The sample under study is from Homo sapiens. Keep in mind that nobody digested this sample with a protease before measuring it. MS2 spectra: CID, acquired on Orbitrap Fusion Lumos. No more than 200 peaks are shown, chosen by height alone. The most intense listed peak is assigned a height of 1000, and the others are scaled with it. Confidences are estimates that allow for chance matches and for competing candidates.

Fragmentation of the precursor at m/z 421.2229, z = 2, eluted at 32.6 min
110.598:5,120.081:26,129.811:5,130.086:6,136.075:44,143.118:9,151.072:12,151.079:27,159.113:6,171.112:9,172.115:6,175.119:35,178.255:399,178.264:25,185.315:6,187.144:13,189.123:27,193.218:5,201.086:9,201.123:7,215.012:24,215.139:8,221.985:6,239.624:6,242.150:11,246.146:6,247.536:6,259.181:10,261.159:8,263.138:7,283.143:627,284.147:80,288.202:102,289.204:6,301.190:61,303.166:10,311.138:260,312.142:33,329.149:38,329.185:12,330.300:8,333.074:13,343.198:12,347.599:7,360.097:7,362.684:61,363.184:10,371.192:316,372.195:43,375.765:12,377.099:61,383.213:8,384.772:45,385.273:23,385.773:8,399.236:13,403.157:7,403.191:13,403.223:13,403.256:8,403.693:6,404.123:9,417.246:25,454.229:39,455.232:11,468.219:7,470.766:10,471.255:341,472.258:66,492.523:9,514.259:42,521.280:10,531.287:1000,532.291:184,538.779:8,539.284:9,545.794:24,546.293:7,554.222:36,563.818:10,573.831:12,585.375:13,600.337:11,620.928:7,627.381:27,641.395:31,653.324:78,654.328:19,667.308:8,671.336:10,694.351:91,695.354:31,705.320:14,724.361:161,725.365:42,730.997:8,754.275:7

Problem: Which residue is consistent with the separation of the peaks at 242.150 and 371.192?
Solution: Here the gap is 129.042, a match for glutamate (E) with its residue mass of 129.043.

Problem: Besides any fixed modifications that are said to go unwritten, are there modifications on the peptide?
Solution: No, none to report.

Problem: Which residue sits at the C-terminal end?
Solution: The residue is valine (V).

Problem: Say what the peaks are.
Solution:
m/z 189.123: y2
m/z 303.166: y3
m/z 471.255: y5
m/z 671.336: y7
m/z 171.112: b2
m/z 242.150: b3
m/z 371.192: b4
m/z 539.284: b6
m/z 653.324: b7
m/z 724.361: b8
m/z 454.229: y5-NH3
m/z 143.118: a2
m/z 343.198: a4
m/z 372.195: b4+i
m/z 455.232: y5-NH3+i
m/z 472.258: y5+i
m/z 654.328: b7+i
m/z 725.365: b8+i

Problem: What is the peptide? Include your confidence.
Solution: AVAEPANAV - very high, 98%

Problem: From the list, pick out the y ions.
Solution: y2, y3, y5 and y7.

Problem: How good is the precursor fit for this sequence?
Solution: The m/z should be 421.2243 in theory, so the error is -3.4 ppm.